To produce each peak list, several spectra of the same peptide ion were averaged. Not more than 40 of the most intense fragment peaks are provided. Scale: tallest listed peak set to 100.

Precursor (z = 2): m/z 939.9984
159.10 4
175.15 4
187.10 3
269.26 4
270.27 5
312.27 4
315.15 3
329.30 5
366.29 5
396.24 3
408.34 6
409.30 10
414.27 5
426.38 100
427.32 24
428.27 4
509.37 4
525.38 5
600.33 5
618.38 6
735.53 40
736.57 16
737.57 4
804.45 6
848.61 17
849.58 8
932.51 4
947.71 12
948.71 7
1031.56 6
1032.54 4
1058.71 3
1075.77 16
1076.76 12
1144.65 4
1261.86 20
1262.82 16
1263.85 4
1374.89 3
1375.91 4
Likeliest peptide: DAGC[Carbamidomethyl]TLWQVLPLVPPGR - 99%
Mods: carbamidomethylation on C4; Explained intensity: 88%; Residues the ladder does not order: D1-A2, G3-T5, P11-L12, P15-G16
Fragment assignments:
m/z 426.38: y4
m/z 735.53: y7
m/z 427.32: y4+i
m/z 1261.86: y11
m/z 848.61: y8
m/z 736.57: y7+i
m/z 1075.77: y10
m/z 1262.82: y11+i
m/z 947.71: y9
m/z 1076.76: y10+i
m/z 409.30: y4-17
m/z 849.58: y8+i
m/z 948.71: y9+i
m/z 408.34: y4-18
m/z 1031.56: b9
m/z 618.38: b6
m/z 804.45: b7
m/z 600.33: b6-18
m/z 525.38: y5
m/z 329.30: y3
m/z 175.15: y1
m/z 312.27: y3-17
m/z 932.51: b8
m/z 1144.65: b10
m/z 1032.54: b9+i
m/z 1374.89: y12
m/z 187.10: b2
m/z 1058.71: y10-17

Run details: The specimen is from Zea mays. Dissociation method: HCD. Fragment tolerance: 0.5 m/z.